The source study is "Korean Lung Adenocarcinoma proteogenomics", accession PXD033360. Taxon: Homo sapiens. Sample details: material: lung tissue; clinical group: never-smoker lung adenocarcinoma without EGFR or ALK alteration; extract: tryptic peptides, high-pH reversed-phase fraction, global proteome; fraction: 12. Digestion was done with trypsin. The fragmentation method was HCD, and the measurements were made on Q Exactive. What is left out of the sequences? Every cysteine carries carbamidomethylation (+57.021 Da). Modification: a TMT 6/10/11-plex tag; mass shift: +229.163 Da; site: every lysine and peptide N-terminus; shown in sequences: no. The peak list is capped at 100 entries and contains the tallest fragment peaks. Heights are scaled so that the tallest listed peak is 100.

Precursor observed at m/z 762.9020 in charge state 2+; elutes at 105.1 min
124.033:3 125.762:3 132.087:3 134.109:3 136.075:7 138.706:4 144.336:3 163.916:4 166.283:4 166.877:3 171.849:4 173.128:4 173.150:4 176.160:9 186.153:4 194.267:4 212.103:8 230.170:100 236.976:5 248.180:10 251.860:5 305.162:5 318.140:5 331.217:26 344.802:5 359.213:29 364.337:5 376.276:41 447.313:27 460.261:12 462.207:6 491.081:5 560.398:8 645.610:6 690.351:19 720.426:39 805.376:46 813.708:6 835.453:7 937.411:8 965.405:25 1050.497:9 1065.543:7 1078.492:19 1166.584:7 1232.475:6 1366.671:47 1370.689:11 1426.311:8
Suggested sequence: ETTEDCIAK [0.99]
Modifications: only the fixed ones | Chemical formula: C58[13C]8H111N13[15N]2O23S | Mass error: -0.8 ppm | Share of listed intensity explained: 67% | Bonds covered: 7 of 8 | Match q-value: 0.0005 | From protein: Serotransferrin (TF, P02787) | Taxon: Homo sapiens | Observed mass: 1523.789 Da | Termini: one end was not made by the enzyme
Peaks accounted for: 230.170 whole tag; 331.217 a1; 359.213 b1; 376.276 y1; 447.313 y2; 460.261 b2; 560.398 y3; 690.351 b4; 720.426 y4; 805.376 b5; 835.453 y5; 937.411 a6; 965.405 b6; 1050.497 a7; 1065.543 y7; 1078.492 b7; 1166.584 y8